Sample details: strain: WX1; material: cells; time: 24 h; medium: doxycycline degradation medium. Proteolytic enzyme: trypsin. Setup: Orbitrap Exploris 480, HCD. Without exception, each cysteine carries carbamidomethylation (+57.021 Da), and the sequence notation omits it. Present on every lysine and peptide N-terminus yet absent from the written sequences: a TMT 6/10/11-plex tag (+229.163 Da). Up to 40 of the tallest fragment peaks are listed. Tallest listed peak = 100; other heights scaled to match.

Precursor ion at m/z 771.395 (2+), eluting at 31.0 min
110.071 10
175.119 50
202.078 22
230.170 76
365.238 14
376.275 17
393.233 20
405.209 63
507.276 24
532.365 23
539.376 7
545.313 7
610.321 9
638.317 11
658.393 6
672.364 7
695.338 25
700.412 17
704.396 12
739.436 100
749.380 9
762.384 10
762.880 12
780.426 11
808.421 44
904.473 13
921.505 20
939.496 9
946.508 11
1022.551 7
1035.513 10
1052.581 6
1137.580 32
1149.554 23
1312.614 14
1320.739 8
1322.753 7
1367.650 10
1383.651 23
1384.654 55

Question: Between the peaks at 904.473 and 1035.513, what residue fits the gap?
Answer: Here the gap is 131.040, a match for methionine (M) with its residue mass of 131.040.

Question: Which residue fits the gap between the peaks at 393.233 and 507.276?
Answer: That is a gap of 114.043, so it matches asparagine (N) (residue mass 114.043).

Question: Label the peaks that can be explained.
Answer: 175.119: y1; 405.209: y3; 904.473: y8; 1035.513: y9; 1149.554: y10; 393.233: b1; 507.276: b2; 638.317: b3; 695.338: b4; 808.421: b5; 921.505: b6; 1022.551: b7; 1137.580: b8; 365.238: a1; 610.321: a3; 780.426: a5; 762.384: prec-H2O++; 762.880: prec-NH3++; 230.170: whole tag

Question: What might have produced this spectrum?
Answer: YNMGLITDTER
Posterior probability: 0.99

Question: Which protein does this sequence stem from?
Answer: DNA-directed RNA polymerase subunit beta' (rpoC, A0A1Z3W9B4, Chryseobacterium indologenes), residues 680 to 690 (not unique: other genes encoding it, 1).